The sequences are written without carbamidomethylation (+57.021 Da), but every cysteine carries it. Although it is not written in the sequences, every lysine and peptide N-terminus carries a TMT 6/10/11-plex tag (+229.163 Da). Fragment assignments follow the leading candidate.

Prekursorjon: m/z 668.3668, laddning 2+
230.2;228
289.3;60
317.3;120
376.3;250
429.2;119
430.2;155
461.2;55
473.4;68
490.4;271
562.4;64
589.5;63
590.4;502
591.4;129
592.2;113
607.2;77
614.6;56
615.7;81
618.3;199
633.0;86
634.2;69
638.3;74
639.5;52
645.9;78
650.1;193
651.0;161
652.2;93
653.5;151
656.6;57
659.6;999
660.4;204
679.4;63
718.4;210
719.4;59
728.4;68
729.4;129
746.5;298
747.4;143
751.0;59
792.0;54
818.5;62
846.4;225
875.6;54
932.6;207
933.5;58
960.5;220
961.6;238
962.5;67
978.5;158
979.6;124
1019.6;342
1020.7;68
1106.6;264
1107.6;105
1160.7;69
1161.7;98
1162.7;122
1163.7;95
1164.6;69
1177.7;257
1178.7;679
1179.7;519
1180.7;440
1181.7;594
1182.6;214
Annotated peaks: 490.4 [y(2) +NK] | 618.3 [y(3) +Q] | 746.5 [y(4) +Q] | 875.6 [y(5) +E] | 932.6 [y(6) +G] | 1019.6 [y(7) +S] | 317.3 [b(1) +S] | 461.2 [b(3) +SG] | 590.4 [b(4) +E] | 718.4 [b(5) +Q] | 846.4 [b(6) +Q] | 960.5 [b(7) +N] | 473.4 [y(2)-NH3] | 728.4 [y(4)-H2O] | 289.3 [a(1)] | 562.4 [a(4)] | 818.5 [a(6)] | 376.3 [y(1) or a(2)] | 659.6 [prec-H2O++] | 591.4 [b(4) isotope] | 719.4 [b(5) isotope] | 747.4 [y(4) isotope] | 933.5 [y(6) isotope] | 1020.7 [y(7) isotope]
ID: SSGEQQNK (0.99)
Chemical formula: C49[13C]8H96N14[15N]2O20
Monoisotopic mass: 1334.7196 Da
Share of listed intensity explained: 42%
Backbone bonds with an ion: 7 of 7
Order not fixed by the main ion series: none

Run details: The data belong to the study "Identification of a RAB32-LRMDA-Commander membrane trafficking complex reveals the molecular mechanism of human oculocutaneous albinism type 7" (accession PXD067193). The specimen is from Homo sapiens. Experimental condition: material: GFP-trap pulldown from cultured cells; treatment: GFP-trap pull-down; method: TMT 10plex, high-pH fractionated, SPS-MS3, Proteome Discoverer result file. The digest was prepared with trypsin. The data were collected using CID fragmentation. Fragment masses are of low resolution, good to about 0.5 m/z.